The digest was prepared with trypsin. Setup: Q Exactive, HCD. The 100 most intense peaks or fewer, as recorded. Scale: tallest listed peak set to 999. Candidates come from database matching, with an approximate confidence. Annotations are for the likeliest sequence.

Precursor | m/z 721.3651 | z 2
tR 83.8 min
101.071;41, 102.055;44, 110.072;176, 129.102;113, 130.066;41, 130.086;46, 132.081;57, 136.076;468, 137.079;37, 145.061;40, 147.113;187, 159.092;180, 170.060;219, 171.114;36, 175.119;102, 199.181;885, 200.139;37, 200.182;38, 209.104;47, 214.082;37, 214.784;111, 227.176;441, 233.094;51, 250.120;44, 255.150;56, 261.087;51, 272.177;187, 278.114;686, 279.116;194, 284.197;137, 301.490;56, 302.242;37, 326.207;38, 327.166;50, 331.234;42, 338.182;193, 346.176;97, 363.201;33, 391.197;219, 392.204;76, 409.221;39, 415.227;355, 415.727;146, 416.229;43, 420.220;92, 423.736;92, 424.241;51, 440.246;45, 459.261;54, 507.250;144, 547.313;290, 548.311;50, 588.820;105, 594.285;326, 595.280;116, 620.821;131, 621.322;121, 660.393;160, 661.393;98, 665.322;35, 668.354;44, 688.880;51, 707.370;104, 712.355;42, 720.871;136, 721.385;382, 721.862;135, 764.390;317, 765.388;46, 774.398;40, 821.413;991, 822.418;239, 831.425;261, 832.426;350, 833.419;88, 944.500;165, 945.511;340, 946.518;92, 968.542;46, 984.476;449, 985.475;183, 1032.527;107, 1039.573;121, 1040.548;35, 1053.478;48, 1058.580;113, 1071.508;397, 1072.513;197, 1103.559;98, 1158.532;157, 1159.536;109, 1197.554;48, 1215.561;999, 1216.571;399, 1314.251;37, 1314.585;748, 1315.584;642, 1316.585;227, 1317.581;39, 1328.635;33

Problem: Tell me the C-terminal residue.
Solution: The residue is arginine (R).

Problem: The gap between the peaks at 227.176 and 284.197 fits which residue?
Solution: With a residue mass of 57.021, glycine (G) matches the gap of 57.021.

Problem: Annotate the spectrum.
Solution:
- imm Y, 136.076
- imm Y M+1, 137.079
- int. GS, 145.061
- int. LG, 171.114
- y1, 175.119
- a2, 199.181
- a2 M+1, 200.182
- b2, 227.176
- int. YGG, 278.114
- int. YGG M+1, 279.116
- b3, 284.197
- y3-NH3, 346.176
- y3, 363.201
- int. YGGL, 391.197
- int. YGGL M+1, 392.204
- y4, 420.220
- b5-H2O, 440.246
- y5, 507.250
- y6, 594.285
- y7, 707.370
- y8, 764.390
- y8 M+1, 765.388
- y9, 821.413
- y9 M+1, 822.418
- y10, 984.476
- y10 M+1, 985.475
- y11, 1071.508
- y11 M+1, 1072.513
- y12, 1158.532
- y12 M+1, 1159.536
- y13-H2O, 1197.554
- y13, 1215.561
- y13 M+1, 1216.571
- y14, 1328.635

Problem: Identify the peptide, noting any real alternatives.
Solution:
* LLGSSYGGLSSGTSR, 99%

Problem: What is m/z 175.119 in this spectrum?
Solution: The ion observed at m/z 175.119 is y1. It represents the last residue (R), charge 1+.

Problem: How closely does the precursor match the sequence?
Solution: The calculated m/z equals 721.3677; accordingly, the error equals -3.6 ppm.

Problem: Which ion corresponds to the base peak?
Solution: Assignment for m/z 1215.561: y13, i.e. the last 13 residues (GSSYGGLSSGTSR), charge 1+.

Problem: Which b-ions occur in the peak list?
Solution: b2 and b3.